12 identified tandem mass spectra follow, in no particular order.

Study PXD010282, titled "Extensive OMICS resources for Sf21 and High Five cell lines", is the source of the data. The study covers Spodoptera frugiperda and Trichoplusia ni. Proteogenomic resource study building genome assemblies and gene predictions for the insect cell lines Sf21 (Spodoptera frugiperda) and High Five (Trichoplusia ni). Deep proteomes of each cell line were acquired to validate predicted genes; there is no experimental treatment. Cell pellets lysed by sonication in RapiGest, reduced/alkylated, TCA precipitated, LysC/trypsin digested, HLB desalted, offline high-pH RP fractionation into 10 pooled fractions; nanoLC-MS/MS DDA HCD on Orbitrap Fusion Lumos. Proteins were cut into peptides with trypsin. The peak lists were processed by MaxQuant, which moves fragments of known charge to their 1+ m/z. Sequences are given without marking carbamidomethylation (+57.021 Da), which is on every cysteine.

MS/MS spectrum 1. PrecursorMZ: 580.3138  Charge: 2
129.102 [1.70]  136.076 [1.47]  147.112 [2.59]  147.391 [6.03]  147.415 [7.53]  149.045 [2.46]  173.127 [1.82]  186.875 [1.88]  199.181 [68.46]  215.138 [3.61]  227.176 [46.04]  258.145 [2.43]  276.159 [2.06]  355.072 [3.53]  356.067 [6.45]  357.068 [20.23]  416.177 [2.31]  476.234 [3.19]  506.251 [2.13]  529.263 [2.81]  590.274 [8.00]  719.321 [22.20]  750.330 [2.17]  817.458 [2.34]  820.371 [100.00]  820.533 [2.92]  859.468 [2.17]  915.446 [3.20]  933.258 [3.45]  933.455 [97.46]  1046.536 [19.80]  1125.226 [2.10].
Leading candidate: LLITENAEEK (99%)
Ions assigned:
129.102 [1.70] [y1-H2O]  136.076 [1.47] [?]  147.112 [2.59] [y1]  147.391 [6.03] [?]  147.415 [7.53] [?]  149.045 [2.46] [?]  173.127 [1.82] [?]  186.875 [1.88] [?]  199.181 [68.46] [a2]  215.138 [3.61] [int. IT]  227.176 [46.04] [b2]  258.145 [2.43] [y2-H2O]  276.159 [2.06] [y2]  355.072 [3.53] [?]  356.067 [6.45] [?]  357.068 [20.23] [?]  416.177 [2.31] [int. TENA]  476.234 [3.19] [y4]  506.251 [2.13] [?]  529.263 [2.81] [?]  590.274 [8.00] [y5]  719.321 [22.20] [y6]  750.330 [2.17] [?]  817.458 [2.34] [?]  820.371 [100.00] [y7]  820.533 [2.92] [?]  859.468 [2.17] [?]  915.446 [3.20] [y8-H2O]  933.258 [3.45] [?]  933.455 [97.46] [y8]  1046.536 [19.80] [y9]  1125.226 [2.10] [?].

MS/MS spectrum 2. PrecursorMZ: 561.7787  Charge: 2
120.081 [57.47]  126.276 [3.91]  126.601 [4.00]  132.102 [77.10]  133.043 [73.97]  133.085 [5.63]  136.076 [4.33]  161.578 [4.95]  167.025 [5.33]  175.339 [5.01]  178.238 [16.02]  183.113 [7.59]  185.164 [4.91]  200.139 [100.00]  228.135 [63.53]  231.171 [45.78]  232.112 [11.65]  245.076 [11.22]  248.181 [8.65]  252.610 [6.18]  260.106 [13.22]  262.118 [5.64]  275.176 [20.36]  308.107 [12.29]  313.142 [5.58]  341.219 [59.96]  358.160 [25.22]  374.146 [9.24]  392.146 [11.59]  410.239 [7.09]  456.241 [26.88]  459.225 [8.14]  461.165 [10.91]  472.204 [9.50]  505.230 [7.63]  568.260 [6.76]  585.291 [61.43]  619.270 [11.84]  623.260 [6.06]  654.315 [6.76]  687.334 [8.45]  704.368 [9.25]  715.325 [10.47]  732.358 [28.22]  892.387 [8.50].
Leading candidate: NLLDEFCVL (99%)
Ions assigned:
120.081 [57.47] [immonium F]  126.276 [3.91] [?]  126.601 [4.00] [?]  132.102 [77.10] [y1]  133.043 [73.97] [immonium C(cam)]  133.085 [5.63] [?]  136.076 [4.33] [?]  161.578 [4.95] [?]  167.025 [5.33] [?]  175.339 [5.01] [?]  178.238 [16.02] [?]  183.113 [7.59] [?]  185.164 [4.91] [?]  200.139 [100.00] [a2]  228.135 [63.53] [b2]  231.171 [45.78] [y2]  232.112 [11.65] [int. CV-CO]  245.076 [11.22] [int. DE]  248.181 [8.65] [?]  252.610 [6.18] [?]  260.106 [13.22] [int. CV]  262.118 [5.64] [?]  275.176 [20.36] [?]  308.107 [12.29] [int. FC]  313.142 [5.58] [?]  341.219 [59.96] [b3]  358.160 [25.22] [int. LDE]  374.146 [9.24] [?]  392.146 [11.59] [int. DEF]  410.239 [7.09] [?]  456.241 [26.88] [b4]  459.225 [8.14] [?]  461.165 [10.91] [?]  472.204 [9.50] [?]  505.230 [7.63] [int. LDEF]  568.260 [6.76] [b5-NH3]  585.291 [61.43] [b5]  619.270 [11.84] [?]  623.260 [6.06] [?]  654.315 [6.76] [?]  687.334 [8.45] [?]  704.368 [9.25] [?]  715.325 [10.47] [b6-NH3]  732.358 [28.22] [b6]  892.387 [8.50] [b7].

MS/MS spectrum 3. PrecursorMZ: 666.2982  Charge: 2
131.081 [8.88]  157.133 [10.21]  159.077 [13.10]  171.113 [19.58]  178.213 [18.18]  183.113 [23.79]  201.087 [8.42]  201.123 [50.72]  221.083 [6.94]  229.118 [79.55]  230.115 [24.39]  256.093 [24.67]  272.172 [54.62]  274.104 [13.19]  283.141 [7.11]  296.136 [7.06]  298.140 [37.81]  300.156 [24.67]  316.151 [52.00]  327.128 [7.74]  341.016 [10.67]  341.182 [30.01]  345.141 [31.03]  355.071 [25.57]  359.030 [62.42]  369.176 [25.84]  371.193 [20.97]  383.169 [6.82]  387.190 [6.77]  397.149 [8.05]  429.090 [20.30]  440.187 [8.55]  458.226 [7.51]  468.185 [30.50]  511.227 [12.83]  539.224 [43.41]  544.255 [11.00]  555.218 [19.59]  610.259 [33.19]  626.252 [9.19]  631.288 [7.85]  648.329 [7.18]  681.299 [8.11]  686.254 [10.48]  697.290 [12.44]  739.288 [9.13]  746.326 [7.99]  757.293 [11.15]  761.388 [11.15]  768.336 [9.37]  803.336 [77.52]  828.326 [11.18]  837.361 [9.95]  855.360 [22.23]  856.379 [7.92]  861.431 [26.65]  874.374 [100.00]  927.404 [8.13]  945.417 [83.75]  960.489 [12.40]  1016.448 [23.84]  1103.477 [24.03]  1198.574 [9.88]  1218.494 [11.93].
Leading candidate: LDSAAAGDSHASMV (99%)
Ions assigned:
131.081 [8.88] [int. SA-CO]  157.133 [10.21] [?]  159.077 [13.10] [int. SA]  171.113 [19.58] [?]  178.213 [18.18] [?]  183.113 [23.79] [?]  201.087 [8.42] [?]  201.123 [50.72] [a2]  221.083 [6.94] [?]  229.118 [79.55] [b2]  230.115 [24.39] [int. SAA]  256.093 [24.67] [int. DSA-H2O]  272.172 [54.62] [?]  274.104 [13.19] [int. DSA]  283.141 [7.11] [?]  296.136 [7.06] [int. SHA]  298.140 [37.81] [b3-H2O]  300.156 [24.67] [?]  316.151 [52.00] [b3]  327.128 [7.74] [?]  341.016 [10.67] [?]  341.182 [30.01] [?]  345.141 [31.03] [int. DSAA]  355.071 [25.57] [?]  359.030 [62.42] [?]  369.176 [25.84] [b4-H2O]  371.193 [20.97] [?]  383.169 [6.82] [int. SHAS]  387.190 [6.77] [b4]  397.149 [8.05] [int. GDSH]  429.090 [20.30] [?]  440.187 [8.55] [?]  458.226 [7.51] [b5]  468.185 [30.50] [?]  511.227 [12.83] [?]  539.224 [43.41] [?]  544.255 [11.00] [y5]  555.218 [19.59] [?]  610.259 [33.19] [?]  626.252 [9.19] [?]  631.288 [7.85] [y6]  648.329 [7.18] [?]  681.299 [8.11] [?]  686.254 [10.48] [?]  697.290 [12.44] [?]  739.288 [9.13] [?]  746.326 [7.99] [?]  757.293 [11.15] [?]  761.388 [11.15] [?]  768.336 [9.37] [?]  803.336 [77.52] [y8]  828.326 [11.18] [?]  837.361 [9.95] [?]  855.360 [22.23] [?]  856.379 [7.92] [?]  861.431 [26.65] [?]  874.374 [100.00] [y9]  927.404 [8.13] [y10-H2O]  945.417 [83.75] [y10]  960.489 [12.40] [?]  1016.448 [23.84] [y11]  1103.477 [24.03] [y12]  1198.574 [9.88] [?]  1218.494 [11.93] [y13].

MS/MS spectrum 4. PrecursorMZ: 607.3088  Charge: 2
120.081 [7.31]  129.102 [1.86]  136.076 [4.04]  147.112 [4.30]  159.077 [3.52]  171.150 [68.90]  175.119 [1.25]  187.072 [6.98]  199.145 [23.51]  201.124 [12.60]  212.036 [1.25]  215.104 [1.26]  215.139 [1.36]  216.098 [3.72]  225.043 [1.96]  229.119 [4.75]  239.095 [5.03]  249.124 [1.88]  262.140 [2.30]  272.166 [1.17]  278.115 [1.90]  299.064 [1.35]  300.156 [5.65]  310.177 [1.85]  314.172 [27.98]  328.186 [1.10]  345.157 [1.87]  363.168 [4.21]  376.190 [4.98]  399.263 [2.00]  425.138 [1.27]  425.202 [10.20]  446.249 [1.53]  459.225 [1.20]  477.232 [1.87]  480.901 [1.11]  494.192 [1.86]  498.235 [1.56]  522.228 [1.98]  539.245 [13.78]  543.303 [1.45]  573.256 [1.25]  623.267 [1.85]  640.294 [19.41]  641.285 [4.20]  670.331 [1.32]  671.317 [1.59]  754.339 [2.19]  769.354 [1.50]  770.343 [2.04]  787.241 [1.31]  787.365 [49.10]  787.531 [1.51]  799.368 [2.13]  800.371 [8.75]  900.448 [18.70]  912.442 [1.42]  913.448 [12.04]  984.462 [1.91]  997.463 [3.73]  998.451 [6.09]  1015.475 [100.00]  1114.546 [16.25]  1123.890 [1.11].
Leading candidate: VVDIFTNYDK (99%)
Ions assigned:
120.081 [7.31] [immonium F]  129.102 [1.86] [y1-H2O]  136.076 [4.04] [immonium Y]  147.112 [4.30] [y1]  159.077 [3.52] [?]  171.150 [68.90] [a2]  175.119 [1.25] [?]  187.072 [6.98] [?]  199.145 [23.51] [b2]  201.124 [12.60] [int. DI-CO]  212.036 [1.25] [?]  215.104 [1.26] [int. VD]  215.139 [1.36] [?]  216.098 [3.72] [int. TN]  225.043 [1.96] [?]  229.119 [4.75] [int. DI]  239.095 [5.03] [?]  249.124 [1.88] [int. FT]  262.140 [2.30] [y2]  272.166 [1.17] [?]  278.115 [1.90] [int. NY]  299.064 [1.35] [?]  300.156 [5.65] [?]  310.177 [1.85] [?]  314.172 [27.98] [b3]  328.186 [1.10] [int. VDI]  345.157 [1.87] [int. FTN-H2O]  363.168 [4.21] [int. FTN]  376.190 [4.98] [int. DIF]  399.263 [2.00] [?]  425.138 [1.27] [?]  425.202 [10.20] [y3]  446.249 [1.53] [?]  459.225 [1.20] [?]  477.232 [1.87] [int. DIFT]  480.901 [1.11] [?]  494.192 [1.86] [int. TNYD]  498.235 [1.56] [?]  522.228 [1.98] [y4-NH3]  539.245 [13.78] [y4]  543.303 [1.45] [?]  573.256 [1.25] [?]  623.267 [1.85] [y5-NH3]  640.294 [19.41] [y5]  641.285 [4.20] [?]  670.331 [1.32] [?]  671.317 [1.59] [?]  754.339 [2.19] [?]  769.354 [1.50] [y6-H2O]  770.343 [2.04] [y6-NH3]  787.241 [1.31] [?]  787.365 [49.10] [y6]  787.531 [1.51] [?]  799.368 [2.13] [?]  800.371 [8.75] [?]  900.448 [18.70] [y7]  912.442 [1.42] [?]  913.448 [12.04] [?]  984.462 [1.91] [?]  997.463 [3.73] [y8-H2O]  998.451 [6.09] [y8-NH3]  1015.475 [100.00] [y8]  1114.546 [16.25] [y9]  1123.890 [1.11] [?].

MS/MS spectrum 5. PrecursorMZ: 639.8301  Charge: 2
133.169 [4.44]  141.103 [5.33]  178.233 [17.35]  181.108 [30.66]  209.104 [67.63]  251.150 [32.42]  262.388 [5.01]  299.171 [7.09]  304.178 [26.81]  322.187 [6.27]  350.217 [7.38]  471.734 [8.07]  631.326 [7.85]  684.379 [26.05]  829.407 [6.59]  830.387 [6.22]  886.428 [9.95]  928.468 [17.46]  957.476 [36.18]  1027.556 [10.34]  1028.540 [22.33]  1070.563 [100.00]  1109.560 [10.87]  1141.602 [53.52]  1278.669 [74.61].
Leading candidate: HALASDLGPGANR (90%)
Ions assigned:
133.169 [4.44] [?]  141.103 [5.33] [?]  178.233 [17.35] [?]  181.108 [30.66] [a2]  209.104 [67.63] [b2]  251.150 [32.42] [?]  262.388 [5.01] [?]  299.171 [7.09] [?]  304.178 [26.81] [b3-H2O]  322.187 [6.27] [b3]  350.217 [7.38] [?]  471.734 [8.07] [?]  631.326 [7.85] [prec-NH3^2+]  684.379 [26.05] [y7]  829.407 [6.59] [?]  830.387 [6.22] [?]  886.428 [9.95] [y9]  928.468 [17.46] [?]  957.476 [36.18] [y10]  1027.556 [10.34] [?]  1028.540 [22.33] [?]  1070.563 [100.00] [y11]  1109.560 [10.87] [?]  1141.602 [53.52] [y12]  1278.669 [74.61] [?].

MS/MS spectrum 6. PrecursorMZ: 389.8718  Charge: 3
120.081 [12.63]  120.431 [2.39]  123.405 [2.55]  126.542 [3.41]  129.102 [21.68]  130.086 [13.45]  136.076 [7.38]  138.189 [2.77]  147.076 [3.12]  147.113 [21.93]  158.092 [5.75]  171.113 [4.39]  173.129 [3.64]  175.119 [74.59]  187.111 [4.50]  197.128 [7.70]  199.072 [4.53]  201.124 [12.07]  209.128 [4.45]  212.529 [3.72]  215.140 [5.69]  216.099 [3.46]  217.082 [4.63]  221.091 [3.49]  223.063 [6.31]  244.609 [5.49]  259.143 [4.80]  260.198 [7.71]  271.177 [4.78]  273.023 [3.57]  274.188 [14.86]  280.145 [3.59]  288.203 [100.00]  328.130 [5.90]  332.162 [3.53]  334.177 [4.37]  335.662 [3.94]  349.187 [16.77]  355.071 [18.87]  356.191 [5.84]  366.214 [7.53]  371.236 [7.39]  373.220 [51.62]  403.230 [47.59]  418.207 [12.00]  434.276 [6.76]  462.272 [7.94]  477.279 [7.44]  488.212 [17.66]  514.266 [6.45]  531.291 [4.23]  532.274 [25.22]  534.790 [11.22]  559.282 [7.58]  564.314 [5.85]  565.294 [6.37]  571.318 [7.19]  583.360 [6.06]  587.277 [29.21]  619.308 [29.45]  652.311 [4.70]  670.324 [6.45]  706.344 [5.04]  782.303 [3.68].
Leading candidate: KYGISSEDLR (99%)
Ions assigned:
120.081 [12.63] [?]  120.431 [2.39] [?]  123.405 [2.55] [?]  126.542 [3.41] [?]  129.102 [21.68] [?]  130.086 [13.45] [?]  136.076 [7.38] [immonium Y]  138.189 [2.77] [?]  147.076 [3.12] [?]  147.113 [21.93] [?]  158.092 [5.75] [y1-NH3]  171.113 [4.39] [int. GI]  173.129 [3.64] [int. IS-CO]  175.119 [74.59] [y1]  187.111 [4.50] [?]  197.128 [7.70] [?]  199.072 [4.53] [int. SE-H2O]  201.124 [12.07] [int. IS]  209.128 [4.45] [?]  212.529 [3.72] [?]  215.140 [5.69] [?]  216.099 [3.46] [?]  217.082 [4.63] [int. SE]  221.091 [3.49] [int. YG]  223.063 [6.31] [?]  244.609 [5.49] [?]  259.143 [4.80] [?]  260.198 [7.71] [?]  271.177 [4.78] [y2-NH3]  273.023 [3.57] [?]  274.188 [14.86] [?]  280.145 [3.59] [?]  288.203 [100.00] [y2]  328.130 [5.90] [?]  332.162 [3.53] [b3-NH3]  334.177 [4.37] [int. YGI]  335.662 [3.94] [?]  349.187 [16.77] [b3]  355.071 [18.87] [?]  356.191 [5.84] [?]  366.214 [7.53] [?]  371.236 [7.39] [?]  373.220 [51.62] [?]  403.230 [47.59] [y3]  418.207 [12.00] [?]  434.276 [6.76] [a4]  462.272 [7.94] [b4]  477.279 [7.44] [?]  488.212 [17.66] [?]  514.266 [6.45] [y4-H2O]  531.291 [4.23] [b5-H2O]  532.274 [25.22] [y4]  534.790 [11.22] [?]  559.282 [7.58] [?]  564.314 [5.85] [?]  565.294 [6.37] [?]  571.318 [7.19] [?]  583.360 [6.06] [?]  587.277 [29.21] [?]  619.308 [29.45] [y5]  652.311 [4.70] [?]  670.324 [6.45] [?]  706.344 [5.04] [y6]  782.303 [3.68] [?].

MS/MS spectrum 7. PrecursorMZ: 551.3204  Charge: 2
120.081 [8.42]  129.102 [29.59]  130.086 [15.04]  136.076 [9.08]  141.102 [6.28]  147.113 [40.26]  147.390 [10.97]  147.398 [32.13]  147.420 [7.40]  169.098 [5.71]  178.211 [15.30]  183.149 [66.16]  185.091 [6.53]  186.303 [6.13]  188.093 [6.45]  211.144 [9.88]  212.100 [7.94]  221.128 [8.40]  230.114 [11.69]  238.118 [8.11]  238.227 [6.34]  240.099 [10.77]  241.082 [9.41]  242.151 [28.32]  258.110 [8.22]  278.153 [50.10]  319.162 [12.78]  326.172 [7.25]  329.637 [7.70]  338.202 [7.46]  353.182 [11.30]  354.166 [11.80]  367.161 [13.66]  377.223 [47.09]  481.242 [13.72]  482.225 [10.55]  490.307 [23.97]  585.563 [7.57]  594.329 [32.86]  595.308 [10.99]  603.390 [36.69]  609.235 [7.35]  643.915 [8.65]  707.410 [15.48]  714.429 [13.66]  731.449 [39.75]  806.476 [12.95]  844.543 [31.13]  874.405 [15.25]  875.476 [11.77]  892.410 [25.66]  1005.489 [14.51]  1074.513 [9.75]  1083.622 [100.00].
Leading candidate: QELQLIVMK (99%)
Ions assigned:
120.081 [8.42] [?]  129.102 [29.59] [y1-H2O]  130.086 [15.04] [y1-NH3]  136.076 [9.08] [?]  141.102 [6.28] [?]  147.113 [40.26] [y1]  147.390 [10.97] [?]  147.398 [32.13] [?]  147.420 [7.40] [?]  169.098 [5.71] [?]  178.211 [15.30] [?]  183.149 [66.16] [?]  185.091 [6.53] [?]  186.303 [6.13] [?]  188.093 [6.45] [?]  211.144 [9.88] [?]  212.100 [7.94] [?]  221.128 [8.40] [?]  230.114 [11.69] [a2]  238.118 [8.11] [?]  238.227 [6.34] [?]  240.099 [10.77] [b2-H2O]  241.082 [9.41] [b2-NH3]  242.151 [28.32] [int. LQ]  258.110 [8.22] [b2]  278.153 [50.10] [y2]  319.162 [12.78] [?]  326.172 [7.25] [?]  329.637 [7.70] [?]  338.202 [7.46] [?]  353.182 [11.30] [b3-H2O]  354.166 [11.80] [b3-NH3]  367.161 [13.66] [?]  377.223 [47.09] [y3]  481.242 [13.72] [b4-H2O]  482.225 [10.55] [b4-NH3]  490.307 [23.97] [y4]  585.563 [7.57] [?]  594.329 [32.86] [b5-H2O]  595.308 [10.99] [b5-NH3]  603.390 [36.69] [y5]  609.235 [7.35] [?]  643.915 [8.65] [?]  707.410 [15.48] [b6-H2O]  714.429 [13.66] [y6-NH3]  731.449 [39.75] [y6]  806.476 [12.95] [b7-H2O]  844.543 [31.13] [y7]  874.405 [15.25] [?]  875.476 [11.77] [?]  892.410 [25.66] [?]  1005.489 [14.51] [?]  1074.513 [9.75] [?]  1083.622 [100.00] [?].

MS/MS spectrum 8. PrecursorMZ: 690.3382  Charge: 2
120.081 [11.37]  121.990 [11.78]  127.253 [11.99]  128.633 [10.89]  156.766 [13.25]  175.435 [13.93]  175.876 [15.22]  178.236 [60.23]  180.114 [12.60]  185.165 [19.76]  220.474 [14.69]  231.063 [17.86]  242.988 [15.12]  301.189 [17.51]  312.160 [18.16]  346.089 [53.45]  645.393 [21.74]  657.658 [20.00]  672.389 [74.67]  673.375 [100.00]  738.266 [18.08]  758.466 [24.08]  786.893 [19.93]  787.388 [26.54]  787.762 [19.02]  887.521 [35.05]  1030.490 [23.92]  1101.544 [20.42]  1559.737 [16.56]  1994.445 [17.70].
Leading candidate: DDDFELLNSLAK (90%)
Ions assigned:
120.081 [11.37] [immonium F]  121.990 [11.78] [?]  127.253 [11.99] [?]  128.633 [10.89] [?]  156.766 [13.25] [?]  175.435 [13.93] [?]  175.876 [15.22] [?]  178.236 [60.23] [?]  180.114 [12.60] [?]  185.165 [19.76] [?]  220.474 [14.69] [?]  231.063 [17.86] [b2]  242.988 [15.12] [?]  301.189 [17.51] [?]  312.160 [18.16] [?]  346.089 [53.45] [b3]  645.393 [21.74] [y6]  657.658 [20.00] [?]  672.389 [74.67] [?]  673.375 [100.00] [?]  738.266 [18.08] [?]  758.466 [24.08] [?]  786.893 [19.93] [?]  787.388 [26.54] [?]  787.762 [19.02] [?]  887.521 [35.05] [y8]  1030.490 [23.92] [?]  1101.544 [20.42] [?]  1559.737 [16.56] [?]  1994.445 [17.70] [?].

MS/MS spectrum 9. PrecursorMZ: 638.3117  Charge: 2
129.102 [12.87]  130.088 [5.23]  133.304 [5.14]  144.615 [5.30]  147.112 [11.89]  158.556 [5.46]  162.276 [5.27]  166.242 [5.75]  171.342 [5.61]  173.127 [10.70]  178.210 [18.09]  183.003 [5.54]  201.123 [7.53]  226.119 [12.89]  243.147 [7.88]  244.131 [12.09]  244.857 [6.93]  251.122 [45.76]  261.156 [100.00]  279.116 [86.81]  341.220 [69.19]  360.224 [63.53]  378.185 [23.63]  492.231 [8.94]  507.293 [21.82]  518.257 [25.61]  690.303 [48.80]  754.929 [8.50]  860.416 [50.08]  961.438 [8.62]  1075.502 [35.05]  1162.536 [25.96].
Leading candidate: LSGGTGLGDGEGQK (90%)
Ions assigned:
129.102 [12.87] [y1-H2O]  130.088 [5.23] [y1-NH3]  133.304 [5.14] [?]  144.615 [5.30] [?]  147.112 [11.89] [y1]  158.556 [5.46] [?]  162.276 [5.27] [?]  166.242 [5.75] [?]  171.342 [5.61] [?]  173.127 [10.70] [a2]  178.210 [18.09] [?]  183.003 [5.54] [?]  201.123 [7.53] [b2]  226.119 [12.89] [?]  243.147 [7.88] [?]  244.131 [12.09] [?]  244.857 [6.93] [?]  251.122 [45.76] [?]  261.156 [100.00] [?]  279.116 [86.81] [?]  341.220 [69.19] [?]  360.224 [63.53] [?]  378.185 [23.63] [?]  492.231 [8.94] [?]  507.293 [21.82] [?]  518.257 [25.61] [y5]  690.303 [48.80] [y7]  754.929 [8.50] [?]  860.416 [50.08] [y9]  961.438 [8.62] [?]  1075.502 [35.05] [y12]  1162.536 [25.96] [y13].

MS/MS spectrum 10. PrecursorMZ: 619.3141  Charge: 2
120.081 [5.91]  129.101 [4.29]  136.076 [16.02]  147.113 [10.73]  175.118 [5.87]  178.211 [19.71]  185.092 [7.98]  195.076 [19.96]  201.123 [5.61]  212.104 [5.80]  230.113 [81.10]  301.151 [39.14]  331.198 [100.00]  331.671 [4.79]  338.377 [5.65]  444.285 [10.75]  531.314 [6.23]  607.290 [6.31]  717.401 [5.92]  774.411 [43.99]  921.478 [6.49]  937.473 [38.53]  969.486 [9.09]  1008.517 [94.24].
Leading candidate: TQAYGWSLPSK (99%)
Ions assigned:
120.081 [5.91] [?]  129.101 [4.29] [y1-H2O]  136.076 [16.02] [immonium Y]  147.113 [10.73] [y1]  175.118 [5.87] [?]  178.211 [19.71] [?]  185.092 [7.98] [int. PS]  195.076 [19.96] [?]  201.123 [5.61] [int. SL]  212.104 [5.80] [b2-H2O]  230.113 [81.10] [b2]  301.151 [39.14] [b3]  331.198 [100.00] [y3]  331.671 [4.79] [?]  338.377 [5.65] [?]  444.285 [10.75] [y4]  531.314 [6.23] [y5]  607.290 [6.31] [?]  717.401 [5.92] [y6]  774.411 [43.99] [y7]  921.478 [6.49] [?]  937.473 [38.53] [y8]  969.486 [9.09] [?]  1008.517 [94.24] [y9].

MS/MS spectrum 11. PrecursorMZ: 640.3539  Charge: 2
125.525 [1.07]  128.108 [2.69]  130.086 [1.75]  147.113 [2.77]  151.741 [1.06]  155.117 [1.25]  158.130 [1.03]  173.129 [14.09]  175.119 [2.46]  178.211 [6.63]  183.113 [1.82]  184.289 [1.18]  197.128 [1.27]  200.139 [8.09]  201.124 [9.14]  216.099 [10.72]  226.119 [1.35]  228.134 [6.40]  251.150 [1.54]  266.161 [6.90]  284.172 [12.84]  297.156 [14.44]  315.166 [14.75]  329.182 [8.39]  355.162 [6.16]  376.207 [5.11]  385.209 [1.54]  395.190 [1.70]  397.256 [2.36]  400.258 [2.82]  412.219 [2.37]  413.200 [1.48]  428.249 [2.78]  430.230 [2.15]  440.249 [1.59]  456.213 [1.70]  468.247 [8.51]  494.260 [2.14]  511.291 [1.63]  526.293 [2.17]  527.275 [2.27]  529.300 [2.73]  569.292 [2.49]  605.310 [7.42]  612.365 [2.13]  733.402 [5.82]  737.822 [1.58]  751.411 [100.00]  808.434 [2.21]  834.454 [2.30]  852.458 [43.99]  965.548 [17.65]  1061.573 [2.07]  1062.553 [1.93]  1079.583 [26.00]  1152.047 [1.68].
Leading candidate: VTNLTPQEIHK (99%)
Ions assigned:
125.525 [1.07] [?]  128.108 [2.69] [?]  130.086 [1.75] [y1-NH3]  147.113 [2.77] [y1]  151.741 [1.06] [?]  155.117 [1.25] [?]  158.130 [1.03] [?]  173.129 [14.09] [a2]  175.119 [2.46] [?]  178.211 [6.63] [?]  183.113 [1.82] [b2-H2O]  184.289 [1.18] [?]  197.128 [1.27] [?]  200.139 [8.09] [int. NL-CO]  201.124 [9.14] [b2]  216.099 [10.72] [int. TN]  226.119 [1.35] [int. PQ]  228.134 [6.40] [int. NL]  251.150 [1.54] [int. IH]  266.161 [6.90] [y2-H2O]  284.172 [12.84] [y2]  297.156 [14.44] [b3-H2O]  315.166 [14.75] [b3]  329.182 [8.39] [int. TNL]  355.162 [6.16] [int. PQE]  376.207 [5.11] [y6^2+]  385.209 [1.54] [?]  395.190 [1.70] [?]  397.256 [2.36] [y3]  400.258 [2.82] [a4]  412.219 [2.37] [?]  413.200 [1.48] [?]  428.249 [2.78] [b4]  430.230 [2.15] [int. TNLT]  440.249 [1.59] [int. LTPQ]  456.213 [1.70] [?]  468.247 [8.51] [int. PQEI]  494.260 [2.14] [?]  511.291 [1.63] [b5-H2O]  526.293 [2.17] [y4]  527.275 [2.27] [?]  529.300 [2.73] [b5]  569.292 [2.49] [?]  605.310 [7.42] [?]  612.365 [2.13] [?]  733.402 [5.82] [y6-H2O]  737.822 [1.58] [?]  751.411 [100.00] [y6]  808.434 [2.21] [?]  834.454 [2.30] [y7-H2O]  852.458 [43.99] [y7]  965.548 [17.65] [y8]  1061.573 [2.07] [y9-H2O]  1062.553 [1.93] [y9-NH3]  1079.583 [26.00] [y9]  1152.047 [1.68] [?].

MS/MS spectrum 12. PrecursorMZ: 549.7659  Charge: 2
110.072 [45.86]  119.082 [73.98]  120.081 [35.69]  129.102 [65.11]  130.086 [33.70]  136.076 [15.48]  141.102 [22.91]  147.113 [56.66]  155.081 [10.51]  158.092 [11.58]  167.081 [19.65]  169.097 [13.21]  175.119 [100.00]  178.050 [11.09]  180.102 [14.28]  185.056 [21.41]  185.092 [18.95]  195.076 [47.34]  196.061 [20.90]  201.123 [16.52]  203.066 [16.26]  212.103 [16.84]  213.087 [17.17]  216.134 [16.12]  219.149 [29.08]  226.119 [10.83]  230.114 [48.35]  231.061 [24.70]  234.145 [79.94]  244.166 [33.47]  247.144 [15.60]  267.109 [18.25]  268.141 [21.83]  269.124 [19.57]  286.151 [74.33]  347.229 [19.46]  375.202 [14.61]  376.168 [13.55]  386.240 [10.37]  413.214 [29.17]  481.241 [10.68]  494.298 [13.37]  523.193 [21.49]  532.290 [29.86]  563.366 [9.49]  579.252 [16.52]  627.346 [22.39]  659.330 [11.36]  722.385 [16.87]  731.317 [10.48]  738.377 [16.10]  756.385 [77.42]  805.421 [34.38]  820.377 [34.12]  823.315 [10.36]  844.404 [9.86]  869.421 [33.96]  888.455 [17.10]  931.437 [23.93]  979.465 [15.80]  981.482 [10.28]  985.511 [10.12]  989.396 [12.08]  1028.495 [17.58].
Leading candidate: TQM(+15.99)NNFISK (99%)
Ions assigned:
110.072 [45.86] [?]  119.082 [73.98] [?]  120.081 [35.69] [immonium F]  129.102 [65.11] [y1-H2O]  130.086 [33.70] [y1-NH3]  136.076 [15.48] [?]  141.102 [22.91] [?]  147.113 [56.66] [y1]  155.081 [10.51] [?]  158.092 [11.58] [?]  167.081 [19.65] [?]  169.097 [13.21] [?]  175.119 [100.00] [?]  178.050 [11.09] [?]  180.102 [14.28] [?]  185.056 [21.41] [?]  185.092 [18.95] [?]  195.076 [47.34] [?]  196.061 [20.90] [?]  201.123 [16.52] [?]  203.066 [16.26] [?]  212.103 [16.84] [b2-H2O]  213.087 [17.17] [b2-NH3]  216.134 [16.12] [y2-H2O]  219.149 [29.08] [?]  226.119 [10.83] [?]  230.114 [48.35] [b2]  231.061 [24.70] [?]  234.145 [79.94] [y2]  244.166 [33.47] [?]  247.144 [15.60] [?]  267.109 [18.25] [?]  268.141 [21.83] [?]  269.124 [19.57] [?]  286.151 [74.33] [?]  347.229 [19.46] [y3]  375.202 [14.61] [int. NFI]  376.168 [13.55] [?]  386.240 [10.37] [?]  413.214 [29.17] [?]  481.241 [10.68] [?]  494.298 [13.37] [y4]  523.193 [21.49] [?]  532.290 [29.86] [?]  563.366 [9.49] [?]  579.252 [16.52] [?]  627.346 [22.39] [?]  659.330 [11.36] [?]  722.385 [16.87] [y6]  731.317 [10.48] [?]  738.377 [16.10] [?]  756.385 [77.42] [?]  805.421 [34.38] [y7-CH4SO]  820.377 [34.12] [?]  823.315 [10.36] [?]  844.404 [9.86] [?]  869.421 [33.96] [y7]  888.455 [17.10] [?]  931.437 [23.93] [?]  979.465 [15.80] [y8-H2O]  981.482 [10.28] [?]  985.511 [10.12] [?]  989.396 [12.08] [?]  1028.495 [17.58] [?].